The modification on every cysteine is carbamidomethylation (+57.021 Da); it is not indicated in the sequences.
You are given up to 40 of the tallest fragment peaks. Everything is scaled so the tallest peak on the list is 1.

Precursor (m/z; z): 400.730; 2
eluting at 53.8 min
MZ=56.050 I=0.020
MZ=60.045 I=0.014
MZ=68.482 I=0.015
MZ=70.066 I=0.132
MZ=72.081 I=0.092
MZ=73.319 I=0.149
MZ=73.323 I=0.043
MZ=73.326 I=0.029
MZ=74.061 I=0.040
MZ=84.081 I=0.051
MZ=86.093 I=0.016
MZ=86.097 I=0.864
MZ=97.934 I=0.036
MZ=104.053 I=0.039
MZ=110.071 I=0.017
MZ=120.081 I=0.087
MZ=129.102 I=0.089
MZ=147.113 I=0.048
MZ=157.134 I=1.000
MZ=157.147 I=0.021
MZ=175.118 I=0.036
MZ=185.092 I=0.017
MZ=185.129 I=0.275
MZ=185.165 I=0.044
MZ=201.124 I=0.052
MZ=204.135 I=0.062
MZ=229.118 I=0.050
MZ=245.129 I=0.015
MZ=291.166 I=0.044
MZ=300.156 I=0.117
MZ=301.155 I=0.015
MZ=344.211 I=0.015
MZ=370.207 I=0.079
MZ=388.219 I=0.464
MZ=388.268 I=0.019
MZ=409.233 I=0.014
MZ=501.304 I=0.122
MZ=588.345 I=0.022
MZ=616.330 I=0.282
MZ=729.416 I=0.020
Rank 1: ALDLPSGK
Chance of being right: 99%
PTMs: none
Chemical formula: C35H61N9O12
Matched intensity: 83%
Backbone bonds with an ion: 7 of 7
Protein match: Thioredoxin domain-containing protein (NEMVEDRAFT_v1g234225, A7RMT9)
Protein positions: 207-214
Species: Nematostella vectensis
Neutral mass: 799.445 Da
Ion assignments: a2 at 157.13 | imm L/I at 86.10 | y4 at 388.22 | y6 at 616.33 | b2 at 185.13 | imm P at 70.07 | y5 at 501.30 | b3 at 300.16 | y1-H2O at 129.10 | y4-H2O at 370.21 | y2 at 204.14 | LD-CO internal at 201.12 | imm K-NH3 at 84.08 | LD internal at 229.12 | y1 at 147.11 | y3 at 291.17 | y7 at 729.42 | PS internal at 185.09 | imm S at 60.05

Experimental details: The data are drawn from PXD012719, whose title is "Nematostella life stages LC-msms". The biological source of the sample is Nematostella vectensis. The protease here was trypsin. Which instrument and fragmentation? Q Exactive and HCD.